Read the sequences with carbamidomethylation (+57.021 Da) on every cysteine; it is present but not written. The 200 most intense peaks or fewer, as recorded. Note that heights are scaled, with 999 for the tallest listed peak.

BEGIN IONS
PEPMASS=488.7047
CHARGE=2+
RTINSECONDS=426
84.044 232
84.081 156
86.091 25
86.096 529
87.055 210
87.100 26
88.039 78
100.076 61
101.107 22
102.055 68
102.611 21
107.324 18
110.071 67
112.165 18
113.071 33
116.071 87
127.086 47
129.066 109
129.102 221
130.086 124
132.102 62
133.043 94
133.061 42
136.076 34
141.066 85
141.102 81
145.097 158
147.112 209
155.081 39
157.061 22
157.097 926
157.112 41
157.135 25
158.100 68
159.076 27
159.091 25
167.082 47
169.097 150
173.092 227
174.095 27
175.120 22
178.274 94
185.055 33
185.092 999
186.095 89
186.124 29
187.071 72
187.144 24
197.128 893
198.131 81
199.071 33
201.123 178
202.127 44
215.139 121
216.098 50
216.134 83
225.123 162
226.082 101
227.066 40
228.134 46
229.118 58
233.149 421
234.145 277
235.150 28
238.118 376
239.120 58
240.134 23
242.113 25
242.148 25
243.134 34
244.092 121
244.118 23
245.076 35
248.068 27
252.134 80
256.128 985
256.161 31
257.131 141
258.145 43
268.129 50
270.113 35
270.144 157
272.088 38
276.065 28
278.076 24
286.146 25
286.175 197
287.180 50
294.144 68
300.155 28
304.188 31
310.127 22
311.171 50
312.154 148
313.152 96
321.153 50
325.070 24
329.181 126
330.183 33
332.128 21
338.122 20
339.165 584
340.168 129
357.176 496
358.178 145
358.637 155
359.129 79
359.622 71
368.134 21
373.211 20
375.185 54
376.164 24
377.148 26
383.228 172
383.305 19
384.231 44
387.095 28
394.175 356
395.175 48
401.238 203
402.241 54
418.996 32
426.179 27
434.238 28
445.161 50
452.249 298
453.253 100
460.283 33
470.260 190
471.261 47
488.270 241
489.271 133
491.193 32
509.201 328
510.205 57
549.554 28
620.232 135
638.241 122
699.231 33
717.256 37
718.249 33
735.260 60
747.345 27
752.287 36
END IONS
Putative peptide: [Gln->pyro-Glu]-QLNEDCSK (very strong)
Mods: cyclisation to pyroglutamate on the N-terminus
Chemical formula: C38H61N11O17S
Theoretical neutral mass: 975.3968 Da
Error: -2.0 ppm
Intensity explained: 37%
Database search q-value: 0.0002
Protein: CCN family member 1 (CCN1, O00622)
Protein positions: 59-66
Neutral mass: 975.395 Da
Assigned peaks: {"147.112": "y1+ +K", "234.145": "y2+ +S", "394.175": "y3+ +C", "509.201": "y4+ +D", "638.241": "y5+ +E", "752.287": "y6+ +N", "225.123": "b2+ +[Gln->pyro-Glu]-QL", "339.165": "b3+ +N", "129.102": "y1-H2O+", "130.086": "y1-NH3+", "216.134": "y2-H2O+", "376.164": "y3-H2O+", "377.148": "y3-NH3+", "491.193": "y4-H2O+", "620.232": "y5-H2O+", "735.260": "y6-NH3+", "368.134": "y6-NH3++", "321.153": "b3-H2O+", "84.044": "a1+", "197.128": "a2+", "311.171": "a3+", "357.176": "internal LNE", "84.081": "immonium K-NH3", "86.096": "immonium L/I", "87.055": "immonium N", "88.039": "immonium D", "101.107": "immonium K", "102.055": "immonium E", "133.043": "immonium C(cam)", "87.100": "immonium L/I 13C", "198.131": "a2+ 13C", "235.150": "y2+ 13C", "340.168": "b3+ 13C", "358.178": "internal LNE 13C", "395.175": "y3+ 13C", "510.205": "y4+ 13C"}

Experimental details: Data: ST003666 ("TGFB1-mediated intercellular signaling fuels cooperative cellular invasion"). Source organism: Homo sapiens. Sample conditions: material: conditioned medium; strain: follower subpopulation. The digestion used trypsin. Data were collected with HCD fragmentation on Thermo Orbitrap Fusion Lumos Tribrid.